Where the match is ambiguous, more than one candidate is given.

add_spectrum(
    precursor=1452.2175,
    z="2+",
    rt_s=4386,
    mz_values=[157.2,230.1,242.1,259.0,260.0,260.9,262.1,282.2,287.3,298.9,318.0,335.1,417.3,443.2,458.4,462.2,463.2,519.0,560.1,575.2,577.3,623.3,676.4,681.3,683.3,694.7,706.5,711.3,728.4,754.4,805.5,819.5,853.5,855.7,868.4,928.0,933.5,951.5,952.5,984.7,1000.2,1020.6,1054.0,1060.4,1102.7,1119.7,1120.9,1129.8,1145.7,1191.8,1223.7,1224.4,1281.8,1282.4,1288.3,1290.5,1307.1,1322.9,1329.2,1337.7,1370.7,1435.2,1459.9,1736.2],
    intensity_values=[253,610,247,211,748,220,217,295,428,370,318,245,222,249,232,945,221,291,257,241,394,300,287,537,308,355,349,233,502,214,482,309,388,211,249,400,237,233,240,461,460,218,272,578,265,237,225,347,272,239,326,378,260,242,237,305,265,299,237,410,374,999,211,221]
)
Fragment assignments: b2 (230.1) | y2 (260.0) | b4 (458.4) | y4 (462.2) | y4 isotope (463.2) | y5 (577.3) | y6 (706.5) | b7-NH3 (711.3) | b7 (728.4) | y7 (805.5) | b9-NH3 (853.5) | y15 2+ (868.4) | y8 (933.5) | y9-NH3 (1102.7) | y9 (1119.7) | y23 2+ (1223.7) | b25 2+ (1322.9) | y25 2+ (1337.7)
Putative peptide: TQLDGNVAALNAETGETVWKVEN(deam)SDIK
Est. probability: 0.85
Precursor error: +0.3 ppm
Intensity explained: 33%
Bond coverage: 11 of 26
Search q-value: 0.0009
Order not fixed by the main ion series: T1-Q2, L3-D4, G5-V7, A8-A12, E13-V18, S24-D25, I26-K27

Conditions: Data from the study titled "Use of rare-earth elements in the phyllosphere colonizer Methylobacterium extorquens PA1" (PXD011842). The sample analysed here came from Methylorubrum extorquens PA1. Sample conditions: strain: PA1; material: bacterial cells. Cleavage enzyme: trypsin. Tandem mass spectra were obtained on Orbitrap Fusion by means of HCD fragmentation. Fragments were measured at unit resolution, so match them within 0.5 m/z.